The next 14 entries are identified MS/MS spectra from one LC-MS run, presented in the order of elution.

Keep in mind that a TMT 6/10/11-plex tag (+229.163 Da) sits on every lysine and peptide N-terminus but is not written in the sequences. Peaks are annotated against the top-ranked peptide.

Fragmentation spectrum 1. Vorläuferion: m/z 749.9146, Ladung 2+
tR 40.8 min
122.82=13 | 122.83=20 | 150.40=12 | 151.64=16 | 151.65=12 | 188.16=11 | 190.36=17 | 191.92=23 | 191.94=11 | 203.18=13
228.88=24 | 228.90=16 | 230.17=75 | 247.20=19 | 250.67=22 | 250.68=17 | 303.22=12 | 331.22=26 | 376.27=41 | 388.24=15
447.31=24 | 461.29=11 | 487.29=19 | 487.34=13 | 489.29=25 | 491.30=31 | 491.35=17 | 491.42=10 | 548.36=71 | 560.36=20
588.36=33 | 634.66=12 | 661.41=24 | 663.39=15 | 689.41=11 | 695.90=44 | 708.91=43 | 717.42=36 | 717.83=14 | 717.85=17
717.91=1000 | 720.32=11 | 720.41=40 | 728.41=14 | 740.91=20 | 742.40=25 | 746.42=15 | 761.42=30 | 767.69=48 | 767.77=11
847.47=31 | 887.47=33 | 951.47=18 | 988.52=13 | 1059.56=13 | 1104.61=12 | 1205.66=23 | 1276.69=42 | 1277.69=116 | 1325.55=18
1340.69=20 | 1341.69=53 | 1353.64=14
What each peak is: 376.27 y1+ +K, 447.31 y2+ +A, 548.36 y3+ +T, 663.39 y4+ +D, 331.22 b1+ +T, 388.24 b2+ +G, 489.29 b3+ +T, 588.36 b4+ +V, 689.41 b5+ +T, 951.47 b7+ +M[+15.9949]D, 746.42 y5-CH4SO+, 847.47 y6-CH4SO+, 1104.61 y9-CH4SO+, 887.47 b7-CH4SO+, 988.52 b8-CH4SO+, 1059.56 b9-CH4SO+, 303.22 a1+, 461.29 a3+, 560.36 a4+, 661.41 a5+, 717.91 parent-CH4SO++, 740.91 parent-H2O++, 230.17 cleaved tag
Peptide matches:
- TGTVTM[+15.9949]DTAK [very likely, 90%]

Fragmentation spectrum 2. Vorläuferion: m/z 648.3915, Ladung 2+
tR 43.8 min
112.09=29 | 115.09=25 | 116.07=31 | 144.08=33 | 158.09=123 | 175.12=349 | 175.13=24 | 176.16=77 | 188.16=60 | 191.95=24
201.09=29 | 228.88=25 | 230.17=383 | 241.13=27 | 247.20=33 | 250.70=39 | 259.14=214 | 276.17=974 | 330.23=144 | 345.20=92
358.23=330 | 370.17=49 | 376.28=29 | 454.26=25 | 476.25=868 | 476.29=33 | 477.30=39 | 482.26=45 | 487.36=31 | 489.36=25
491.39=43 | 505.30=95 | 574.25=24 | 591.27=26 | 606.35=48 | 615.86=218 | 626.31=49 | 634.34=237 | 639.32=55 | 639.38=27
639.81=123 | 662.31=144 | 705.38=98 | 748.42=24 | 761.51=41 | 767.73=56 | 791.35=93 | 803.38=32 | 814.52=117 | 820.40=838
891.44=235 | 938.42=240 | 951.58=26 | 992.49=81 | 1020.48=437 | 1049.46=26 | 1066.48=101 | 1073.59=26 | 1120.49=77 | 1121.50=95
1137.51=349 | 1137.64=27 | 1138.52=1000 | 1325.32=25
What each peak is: 376.28 y1+ +K, 489.36 y2+ +L, 814.52 y5+ +PEV, 951.58 y6+ +H, 476.29 y6++, 345.20 b1+ +D, 482.26 b2+ +H, 454.26 a2+, 639.38 parent-H2O++, 230.17 cleaved tag
Peptide matches:
- DHPEVLK [very likely, 85%]
- something else [long shot, 15%]
Another precursor seems to contribute: QFEADAETR (2+, m/z 648.32): 175.12 y1+, 276.17 y2+, 476.25 y4+, 505.30 b2+, 591.27 y5+, 634.34 b3+, 662.31 y6+, 705.38 b4+, 791.35 y7+, 820.40 b5+, 891.44 b6+, 938.42 y8+, 1020.48 b7+

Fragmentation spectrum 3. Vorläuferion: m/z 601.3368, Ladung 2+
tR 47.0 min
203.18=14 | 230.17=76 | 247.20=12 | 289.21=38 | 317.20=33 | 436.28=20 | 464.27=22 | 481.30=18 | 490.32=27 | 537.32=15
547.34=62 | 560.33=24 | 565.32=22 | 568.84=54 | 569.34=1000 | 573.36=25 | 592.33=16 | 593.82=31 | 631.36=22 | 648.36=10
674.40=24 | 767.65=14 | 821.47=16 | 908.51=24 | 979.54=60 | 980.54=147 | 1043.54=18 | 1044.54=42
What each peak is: 490.32 y3+ +GGK, 317.20 b1+ +S, 464.27 b2+ +F, 565.32 b3+ +T, 573.36 y4-CH4SO+, 674.40 y5-CH4SO+, 821.47 y6-CH4SO+, 648.36 b4-CH4SO+, 289.21 a1+, 436.28 a2+, 537.32 a3+, 569.34 parent-CH4SO++, 592.33 parent-H2O++, 230.17 cleaved tag
Peptide matches:
- SFTM[+15.9949]GGK [very likely, 90%]

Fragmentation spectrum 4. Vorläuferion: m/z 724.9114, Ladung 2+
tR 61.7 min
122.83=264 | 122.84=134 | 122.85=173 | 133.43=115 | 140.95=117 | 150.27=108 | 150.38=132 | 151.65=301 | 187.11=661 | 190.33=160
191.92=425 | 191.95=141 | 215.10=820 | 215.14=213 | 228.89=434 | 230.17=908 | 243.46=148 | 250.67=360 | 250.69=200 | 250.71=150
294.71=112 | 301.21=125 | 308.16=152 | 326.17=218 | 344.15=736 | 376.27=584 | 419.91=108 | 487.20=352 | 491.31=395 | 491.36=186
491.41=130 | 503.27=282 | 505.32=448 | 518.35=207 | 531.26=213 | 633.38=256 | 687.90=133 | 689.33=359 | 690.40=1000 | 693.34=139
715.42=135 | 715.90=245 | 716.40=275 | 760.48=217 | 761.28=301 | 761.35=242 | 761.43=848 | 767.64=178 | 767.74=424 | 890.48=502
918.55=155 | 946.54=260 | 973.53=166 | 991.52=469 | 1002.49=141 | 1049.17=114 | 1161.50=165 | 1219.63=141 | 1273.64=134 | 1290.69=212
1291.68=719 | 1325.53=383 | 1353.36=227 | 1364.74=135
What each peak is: 376.27 y1+ +K, 518.35 y3+ +AA, 760.48 y5+ +IE, 946.54 y7+ +AD, 301.21 b1+ +A, 503.27 b3+ +SD, 689.33 b5+ +AD, 1002.49 b8+ +IEA, 715.90 parent-H2O++, 230.17 cleaved tag, 716.40 parent-H2O++ 13C
Peptide matches:
- ASDADIEAAK [very likely, 90%]

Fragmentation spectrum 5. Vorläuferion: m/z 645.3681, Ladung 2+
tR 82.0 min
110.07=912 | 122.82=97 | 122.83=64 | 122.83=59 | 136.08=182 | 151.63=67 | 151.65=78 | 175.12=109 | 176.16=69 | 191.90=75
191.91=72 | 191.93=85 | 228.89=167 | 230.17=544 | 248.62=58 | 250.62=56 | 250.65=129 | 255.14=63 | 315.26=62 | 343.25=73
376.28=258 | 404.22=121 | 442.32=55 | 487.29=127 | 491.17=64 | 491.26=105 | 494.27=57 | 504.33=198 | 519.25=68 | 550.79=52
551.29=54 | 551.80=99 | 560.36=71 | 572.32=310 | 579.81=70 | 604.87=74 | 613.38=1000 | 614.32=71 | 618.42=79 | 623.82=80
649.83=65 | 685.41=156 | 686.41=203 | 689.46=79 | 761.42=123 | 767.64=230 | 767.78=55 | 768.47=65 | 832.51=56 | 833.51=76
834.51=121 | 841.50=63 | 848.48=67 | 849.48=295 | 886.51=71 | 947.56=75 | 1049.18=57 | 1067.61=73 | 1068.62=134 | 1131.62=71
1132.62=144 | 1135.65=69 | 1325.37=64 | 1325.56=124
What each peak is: 175.12 y1+ +R, 404.22 y3+ +TQ, 519.25 y4+ +D, 343.25 b1+ +L, 442.32 b2+ +V, 886.51 b6+, 315.26 a1+, 230.17 cleaved tag
Peptide matches:
- LVTLDDTQR [very likely, 90%]
Another precursor seems to contribute: INDIYHNGSALQK (3+, m/z 644.36): 376.28 y1+, 504.33 y2+, 572.32 b3+, 685.41 b4+, 832.51 y6+, 848.48 b5+

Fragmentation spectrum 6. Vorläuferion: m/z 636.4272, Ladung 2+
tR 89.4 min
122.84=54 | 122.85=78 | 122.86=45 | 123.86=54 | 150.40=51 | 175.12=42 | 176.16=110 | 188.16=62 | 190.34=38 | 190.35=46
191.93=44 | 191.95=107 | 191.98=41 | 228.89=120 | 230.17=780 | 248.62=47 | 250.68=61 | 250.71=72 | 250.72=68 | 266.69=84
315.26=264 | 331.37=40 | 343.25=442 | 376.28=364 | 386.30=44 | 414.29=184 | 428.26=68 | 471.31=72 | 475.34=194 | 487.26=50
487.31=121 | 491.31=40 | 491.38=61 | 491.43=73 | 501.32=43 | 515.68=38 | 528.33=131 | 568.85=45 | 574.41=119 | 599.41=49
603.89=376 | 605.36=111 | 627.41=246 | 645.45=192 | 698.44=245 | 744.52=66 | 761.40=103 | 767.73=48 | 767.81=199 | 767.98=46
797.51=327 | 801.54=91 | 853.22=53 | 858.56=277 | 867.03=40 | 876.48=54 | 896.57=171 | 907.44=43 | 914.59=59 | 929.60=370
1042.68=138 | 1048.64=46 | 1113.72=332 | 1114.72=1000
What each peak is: 376.28 y1+ +K, 475.34 y2+ +V, 574.41 y3+ +V, 645.45 y4+ +A, 744.52 y5+ +V, 801.54 y6+ +G, 858.56 y7+ +G, 929.60 y8+ +A, 343.25 b1+ +L, 414.29 b2+ +A, 471.31 b3+ +G, 528.33 b4+ +G, 627.41 b5+ +V, 698.44 b6+ +A, 797.51 b7+ +V, 896.57 b8+ +V, 315.26 a1+, 386.30 a2+, 599.41 a5+, 230.17 cleaved tag
Peptide matches:
- LAGGVAVVK [near certain, 99%]

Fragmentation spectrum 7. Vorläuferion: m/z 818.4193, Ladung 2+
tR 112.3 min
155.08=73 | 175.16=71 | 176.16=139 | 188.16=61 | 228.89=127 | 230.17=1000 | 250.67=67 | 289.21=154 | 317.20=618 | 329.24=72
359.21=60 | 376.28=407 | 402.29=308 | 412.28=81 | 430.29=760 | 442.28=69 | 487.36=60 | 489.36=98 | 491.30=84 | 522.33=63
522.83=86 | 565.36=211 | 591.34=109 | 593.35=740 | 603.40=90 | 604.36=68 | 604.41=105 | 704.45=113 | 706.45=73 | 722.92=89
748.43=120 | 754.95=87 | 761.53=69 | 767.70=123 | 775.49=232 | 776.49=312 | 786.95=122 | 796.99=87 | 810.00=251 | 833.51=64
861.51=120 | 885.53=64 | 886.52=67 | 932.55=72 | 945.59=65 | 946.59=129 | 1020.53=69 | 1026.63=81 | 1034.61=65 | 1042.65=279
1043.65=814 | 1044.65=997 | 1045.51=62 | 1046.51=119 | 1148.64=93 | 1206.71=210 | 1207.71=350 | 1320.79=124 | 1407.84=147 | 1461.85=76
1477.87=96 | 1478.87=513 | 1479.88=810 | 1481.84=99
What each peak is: 442.28 y4+, 1045.51 y9+, 329.24 b1+ +V, 591.34 b3+ +FD, 230.17 cleaved tag
Peptide matches:
- VFDWSNSEAPVR [very likely, 90%]
Another precursor seems to contribute: SIYPGIATNLK (2+, m/z 818.00): 376.28 y1+, 430.29 b2+, 489.36 y2+, 593.35 b3+, 603.40 y3+, 704.45 y4+, 775.49 y5+, 945.59 y7+, 1042.65 y8+

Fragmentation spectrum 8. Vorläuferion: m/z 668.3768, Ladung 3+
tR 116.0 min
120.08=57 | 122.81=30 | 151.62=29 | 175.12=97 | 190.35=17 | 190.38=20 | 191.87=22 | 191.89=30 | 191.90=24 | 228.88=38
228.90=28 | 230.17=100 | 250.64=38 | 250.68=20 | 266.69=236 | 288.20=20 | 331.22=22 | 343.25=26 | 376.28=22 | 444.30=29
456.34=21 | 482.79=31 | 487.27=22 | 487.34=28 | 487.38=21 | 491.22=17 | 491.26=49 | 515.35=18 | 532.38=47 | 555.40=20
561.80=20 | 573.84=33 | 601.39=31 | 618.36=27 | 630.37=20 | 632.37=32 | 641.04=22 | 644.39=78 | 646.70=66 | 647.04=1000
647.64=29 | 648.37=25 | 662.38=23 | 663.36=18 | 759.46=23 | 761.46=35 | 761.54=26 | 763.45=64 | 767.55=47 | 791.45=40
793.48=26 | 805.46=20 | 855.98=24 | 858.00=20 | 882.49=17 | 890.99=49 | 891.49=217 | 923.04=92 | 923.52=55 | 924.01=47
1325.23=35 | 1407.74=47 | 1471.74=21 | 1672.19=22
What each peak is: 175.12 y1+ +R, 532.38 y2+ +K, 266.69 y2++, 482.79 y6++, 331.22 b1+ +T, 444.30 b2+ +L, 644.39 b4+ +AE, 791.45 b5+ +F, 1471.74 b11+, 630.37 y3-NH3+, 1407.74 b11-CH4SO+, 487.34 a3+, 763.45 a5+, 647.04 parent-CH4SO+++, 120.08 imm(F), 230.17 cleaved tag
Peptide matches:
- TLAEFM[+15.9949]TFAVDKR [near certain, 99%]

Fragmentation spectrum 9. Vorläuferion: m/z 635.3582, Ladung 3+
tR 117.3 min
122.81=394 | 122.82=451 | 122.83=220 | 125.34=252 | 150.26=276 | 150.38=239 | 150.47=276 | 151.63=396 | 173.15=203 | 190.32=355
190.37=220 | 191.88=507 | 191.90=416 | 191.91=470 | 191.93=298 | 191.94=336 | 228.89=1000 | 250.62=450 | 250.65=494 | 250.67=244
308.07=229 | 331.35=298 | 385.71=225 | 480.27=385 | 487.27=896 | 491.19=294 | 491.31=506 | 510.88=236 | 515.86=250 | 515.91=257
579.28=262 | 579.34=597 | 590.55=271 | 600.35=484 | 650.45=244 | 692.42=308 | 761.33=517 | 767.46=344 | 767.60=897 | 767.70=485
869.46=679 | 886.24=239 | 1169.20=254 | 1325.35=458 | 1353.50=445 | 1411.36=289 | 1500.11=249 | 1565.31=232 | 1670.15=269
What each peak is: 480.27 y4+, 579.34 y5+ +V, 692.42 y6+ +L, 487.27 b2+ +QE, 600.35 b3+ +L, 869.46 b6+ +PDG
Peptide matches:
- QELPDGPFVLVAPHR [very likely, 90%]

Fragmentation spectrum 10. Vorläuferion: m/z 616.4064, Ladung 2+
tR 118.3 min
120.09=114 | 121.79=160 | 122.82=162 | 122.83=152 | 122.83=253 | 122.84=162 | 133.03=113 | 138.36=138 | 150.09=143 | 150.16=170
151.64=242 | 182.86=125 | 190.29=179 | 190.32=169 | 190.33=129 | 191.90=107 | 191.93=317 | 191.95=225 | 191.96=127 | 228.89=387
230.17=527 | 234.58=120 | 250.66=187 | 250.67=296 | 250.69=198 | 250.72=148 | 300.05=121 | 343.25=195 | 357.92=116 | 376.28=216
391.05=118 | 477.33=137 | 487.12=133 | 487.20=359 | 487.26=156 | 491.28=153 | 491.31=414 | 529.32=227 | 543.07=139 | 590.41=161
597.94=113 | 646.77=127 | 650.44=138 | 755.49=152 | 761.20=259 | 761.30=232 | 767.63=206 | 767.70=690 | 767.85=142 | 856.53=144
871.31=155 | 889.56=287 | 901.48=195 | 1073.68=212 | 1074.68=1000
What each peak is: 376.28 y1+ +K, 477.33 y2+ +T, 590.41 y3+ +L, 889.56 y6+ +GEL, 343.25 b1+ +L, 529.32 b3+ +GE, 755.49 b5+ +LL, 230.17 cleaved tag
Peptide matches:
- LGELLTK [very likely, 90%]

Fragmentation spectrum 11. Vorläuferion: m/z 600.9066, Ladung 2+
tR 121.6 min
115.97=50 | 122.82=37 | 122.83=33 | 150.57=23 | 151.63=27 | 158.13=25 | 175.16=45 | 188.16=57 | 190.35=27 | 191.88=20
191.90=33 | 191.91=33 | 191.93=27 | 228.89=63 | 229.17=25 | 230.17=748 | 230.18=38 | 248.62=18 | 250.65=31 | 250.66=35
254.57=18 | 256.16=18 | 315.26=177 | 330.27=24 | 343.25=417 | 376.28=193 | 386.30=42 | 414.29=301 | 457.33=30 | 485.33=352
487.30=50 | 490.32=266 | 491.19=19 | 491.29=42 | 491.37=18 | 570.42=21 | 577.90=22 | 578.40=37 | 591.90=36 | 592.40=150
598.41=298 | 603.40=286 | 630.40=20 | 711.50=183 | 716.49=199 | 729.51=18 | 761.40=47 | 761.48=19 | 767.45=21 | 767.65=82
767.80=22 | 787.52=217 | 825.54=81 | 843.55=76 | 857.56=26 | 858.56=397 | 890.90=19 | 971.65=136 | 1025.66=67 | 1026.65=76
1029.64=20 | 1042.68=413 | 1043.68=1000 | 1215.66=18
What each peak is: 376.28 y1+ +K, 490.32 y2+ +N, 603.40 y3+ +L, 716.49 y4+ +L, 787.52 y5+ +A, 858.56 y6+ +A, 343.25 b1+ +L, 414.29 b2+ +A, 485.33 b3+ +A, 598.41 b4+ +L, 711.50 b5+ +L, 825.54 b6+ +N, 315.26 a1+, 386.30 a2+, 457.33 a3+, 570.42 a4+, 591.90 parent-H2O++, 592.40 parent-NH3++, 256.16 internal-AAL, 230.17 cleaved tag
Peptide matches:
- LAALLNK [near certain, 99%]

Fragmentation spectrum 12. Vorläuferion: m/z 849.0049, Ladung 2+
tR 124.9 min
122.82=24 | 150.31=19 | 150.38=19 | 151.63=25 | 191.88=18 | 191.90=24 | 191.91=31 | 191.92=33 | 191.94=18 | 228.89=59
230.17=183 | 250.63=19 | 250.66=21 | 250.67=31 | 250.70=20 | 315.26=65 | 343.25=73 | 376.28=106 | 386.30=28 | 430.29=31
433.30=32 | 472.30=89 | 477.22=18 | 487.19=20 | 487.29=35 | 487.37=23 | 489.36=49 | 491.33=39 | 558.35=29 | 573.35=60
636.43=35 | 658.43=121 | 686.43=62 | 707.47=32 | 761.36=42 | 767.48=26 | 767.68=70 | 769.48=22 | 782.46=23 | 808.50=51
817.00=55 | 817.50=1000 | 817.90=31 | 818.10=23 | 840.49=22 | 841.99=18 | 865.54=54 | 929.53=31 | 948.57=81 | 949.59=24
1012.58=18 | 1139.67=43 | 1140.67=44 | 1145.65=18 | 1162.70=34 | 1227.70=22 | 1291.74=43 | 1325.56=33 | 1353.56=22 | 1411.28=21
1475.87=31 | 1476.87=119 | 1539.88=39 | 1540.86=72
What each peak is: 376.28 y1+ +K, 433.30 y2+ +G, 782.46 y5+ +YSV, 929.53 y6+ +F, 1139.67 y8+ +PL, 430.29 b2+ +TV, 558.35 b4+ +GA, 840.49 parent-NH3++, 230.17 cleaved tag, 1140.67 y8+ 13C
Peptide matches:
- TVGAPLFYSVGK [very likely, 90%]

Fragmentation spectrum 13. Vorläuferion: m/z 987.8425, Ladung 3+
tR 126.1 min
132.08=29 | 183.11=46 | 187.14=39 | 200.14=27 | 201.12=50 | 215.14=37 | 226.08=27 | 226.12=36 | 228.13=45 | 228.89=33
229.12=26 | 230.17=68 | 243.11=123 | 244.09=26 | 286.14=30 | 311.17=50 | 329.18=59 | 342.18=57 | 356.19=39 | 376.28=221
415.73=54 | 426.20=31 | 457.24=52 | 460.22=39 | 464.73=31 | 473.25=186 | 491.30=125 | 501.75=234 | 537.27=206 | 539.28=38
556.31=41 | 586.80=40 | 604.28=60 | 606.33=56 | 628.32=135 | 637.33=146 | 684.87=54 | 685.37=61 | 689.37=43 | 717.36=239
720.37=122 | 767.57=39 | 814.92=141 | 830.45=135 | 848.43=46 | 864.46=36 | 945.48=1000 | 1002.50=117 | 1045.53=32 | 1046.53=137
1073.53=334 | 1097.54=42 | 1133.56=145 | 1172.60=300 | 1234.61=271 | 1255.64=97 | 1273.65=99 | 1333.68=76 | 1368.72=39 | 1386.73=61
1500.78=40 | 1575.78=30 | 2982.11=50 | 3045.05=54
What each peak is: 376.28 y1+ +K, 491.30 y2+ +D, 606.33 y3+ +D, 720.37 y4+ +N, 848.43 y5+ +Q, 473.25 y6++ +P, 1046.53 y7+ +T, 1133.56 y8+ +S, 1234.61 y9+ +T, 1333.68 y10+ +V, 1575.78 y12+ +NQ, 460.22 b2+ +DD, 604.28 b4+ +SG, 717.36 b5+ +I, 830.45 b6+ +L, 945.48 b7+ +D, 1002.50 b8+ +G, 1073.53 b9+ +A, 1172.60 b10+ +V, 1273.65 b11+ +T, 1386.73 b12+ +L, 1500.78 b13+ +N, 464.73 y6-NH3++, 1255.64 b11-H2O+, 1368.72 b12-H2O+, 689.37 a5+, 1045.53 a9+, 183.11 internal-VT-H2O, 187.14 internal-TL-CO, 200.14 internal-LN-CO, 201.12 internal-VT, 215.14 internal-TL, 226.12 internal-PQ, 228.13 internal-LN, 229.12 internal-LD, 243.11 internal-NQ, 244.09 internal-DGA, 286.14 internal-LDG, 311.17 internal-TLN-H2O, 329.18 internal-TLN, 342.18 internal-NQV, 356.19 internal-LNQ, 457.24 internal-TLNQ, 230.17 cleaved tag
Peptide matches:
- DDSGILDGAVTLNQVTSTPQNDDK [near certain, 99%]

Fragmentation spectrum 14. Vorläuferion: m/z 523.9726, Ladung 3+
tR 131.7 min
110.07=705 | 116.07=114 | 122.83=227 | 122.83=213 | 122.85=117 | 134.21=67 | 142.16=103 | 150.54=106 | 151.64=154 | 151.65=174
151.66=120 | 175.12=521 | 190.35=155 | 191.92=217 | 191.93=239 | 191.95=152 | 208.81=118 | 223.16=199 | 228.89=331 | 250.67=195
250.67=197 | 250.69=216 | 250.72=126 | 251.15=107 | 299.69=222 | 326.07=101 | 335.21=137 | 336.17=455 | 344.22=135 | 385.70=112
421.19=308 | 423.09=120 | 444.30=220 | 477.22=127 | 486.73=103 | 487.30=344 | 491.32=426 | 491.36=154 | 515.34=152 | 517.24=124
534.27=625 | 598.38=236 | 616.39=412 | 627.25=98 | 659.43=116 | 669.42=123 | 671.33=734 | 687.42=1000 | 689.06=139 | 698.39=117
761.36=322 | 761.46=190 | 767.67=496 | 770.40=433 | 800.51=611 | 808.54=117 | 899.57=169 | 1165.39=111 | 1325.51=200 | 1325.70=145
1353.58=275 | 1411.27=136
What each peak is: 175.12 y1+ +R, 421.19 y3+ +MD, 534.27 y4+ +I, 671.33 y5+ +H, 336.17 y5++, 770.40 y6+ +V, 385.70 y6++, 444.30 b2+ +TL, 515.34 b3+ +A, 616.39 b4+ +T, 687.42 b5+ +A, 800.51 b6+ +I, 899.57 b7+ +V, 517.24 y4-NH3+, 598.38 b4-H2O+, 669.42 b5-H2O+, 659.43 a5+, 223.16 internal-HI-CO, 251.15 internal-HI, 110.07 imm(H)
Peptide matches:
- TLATAIVHIMDR [near certain, 99%]

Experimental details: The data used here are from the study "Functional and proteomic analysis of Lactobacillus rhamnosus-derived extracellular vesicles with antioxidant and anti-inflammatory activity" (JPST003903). The sample was prepared from Lacticaseibacillus rhamnosus. Sample conditions: strain: BS-Pro-8 (KCTC 15876BP); material: bacterial vesicles (extracellular vesicles and cell-derived vesicles, pooled); method: TMT 6-plex, nano-LC C18, Orbitrap Exploris 480; tmt channels: extracellular vesicles and cell-derived vesicles. Proteolysis was carried out with trypsin. Precursor fragmentation: HCD.